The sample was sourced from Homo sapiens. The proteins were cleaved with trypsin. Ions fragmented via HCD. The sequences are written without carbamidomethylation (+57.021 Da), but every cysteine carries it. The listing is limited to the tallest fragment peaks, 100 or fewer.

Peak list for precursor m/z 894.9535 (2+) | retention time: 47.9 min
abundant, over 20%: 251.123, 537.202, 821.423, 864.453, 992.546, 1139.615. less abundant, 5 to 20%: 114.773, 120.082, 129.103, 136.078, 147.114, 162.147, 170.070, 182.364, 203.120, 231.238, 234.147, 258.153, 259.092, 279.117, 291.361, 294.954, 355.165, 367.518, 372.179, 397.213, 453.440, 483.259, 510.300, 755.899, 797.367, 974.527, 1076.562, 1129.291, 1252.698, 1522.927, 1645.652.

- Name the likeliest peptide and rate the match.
  FMEELFKPQELYSK
Estimated confidence: 0.99
Other contenders: none in contention

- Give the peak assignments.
  imm(F) = 120.082 | y1-18 = 129.103 | imm(Y) = 136.078 | y1 = 147.114 | y2 = 234.147 | a2 = 251.123 | int(EE) = 259.092 | b2 = 279.117 | int(PQE) = 355.165 | int(EEL) = 372.179 | y3 = 397.213 | int(KPQE) = 483.259 | y4 = 510.300 | b4 = 537.202 | y12^2 = 755.899 | b6 = 797.367 | y13^2 = 821.423 | y7 = 864.453 | y8-18 = 974.527 | y8 = 992.546 | y9 = 1139.615 | y10 = 1252.698

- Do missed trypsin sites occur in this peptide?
  No.

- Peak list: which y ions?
  y1, y2, y3, y4, y7, y8, y9, y10, y12 and y13.